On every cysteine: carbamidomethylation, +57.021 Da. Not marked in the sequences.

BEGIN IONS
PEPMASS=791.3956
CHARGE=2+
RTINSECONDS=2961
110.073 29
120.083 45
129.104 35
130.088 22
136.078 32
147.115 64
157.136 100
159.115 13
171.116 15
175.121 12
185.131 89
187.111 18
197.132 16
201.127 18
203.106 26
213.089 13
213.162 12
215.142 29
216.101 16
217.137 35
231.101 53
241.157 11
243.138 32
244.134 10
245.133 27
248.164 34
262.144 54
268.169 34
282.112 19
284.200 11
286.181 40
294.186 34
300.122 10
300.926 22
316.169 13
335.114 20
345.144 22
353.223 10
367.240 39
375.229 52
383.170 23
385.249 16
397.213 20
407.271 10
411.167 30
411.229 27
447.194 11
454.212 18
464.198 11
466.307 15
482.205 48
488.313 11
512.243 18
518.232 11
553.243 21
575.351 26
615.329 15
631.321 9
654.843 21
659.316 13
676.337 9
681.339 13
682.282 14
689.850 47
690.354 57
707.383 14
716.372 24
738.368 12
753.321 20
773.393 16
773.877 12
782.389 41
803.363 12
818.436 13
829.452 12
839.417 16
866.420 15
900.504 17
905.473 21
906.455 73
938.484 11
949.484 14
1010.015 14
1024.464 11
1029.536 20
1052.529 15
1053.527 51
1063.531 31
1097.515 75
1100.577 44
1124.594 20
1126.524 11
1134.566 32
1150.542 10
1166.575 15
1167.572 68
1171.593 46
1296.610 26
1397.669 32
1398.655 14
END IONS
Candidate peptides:
1. GTDHAAEAITGFYTK 0.99
Chemical formula: C70H104N18O24
Mass error: +18.7 ppm
Cleavages seen: 11 of 14
From protein: NH(3)-dependent NAD(+) synthetase (nadE, A0A2X0S8M6)
Protein positions: 158-172
Taxon: Brochothrix thermosphacta
Termini: one end was not made by the enzyme
Residues whose order the peaks leave open: G1-D3, G11-F12
What each peak is: 110.073 -> Imm-H, 120.083 -> Imm-F, 129.104 -> y1-H2O, 130.088 -> y1-NH3, 136.078 -> Imm-Y, 147.115 -> y1, 248.164 -> y2, 268.169 -> internal-AIT-H2O, 286.181 -> internal-AIT, 383.170 -> a4, 411.167 -> b4, 411.229 -> y3, 454.212 -> a5, 464.198 -> b5-H2O, 482.205 -> b5, 553.243 -> b6, 615.329 -> y5, 654.843 -> y12(2+), 682.282 -> b7, 716.372 -> y6, 753.321 -> b8, 782.389 -> p-H2O(2+), 829.452 -> y7, 866.420 -> b9, 900.504 -> y8, 1029.536 -> y9, 1100.577 -> y10

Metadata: Sample details: material: bacterial cells; medium: meat simulation medium; time: exponential growth phase. Proteolytic enzyme: trypsin. Which instrument and fragmentation? Q Exactive HF-X and HCD.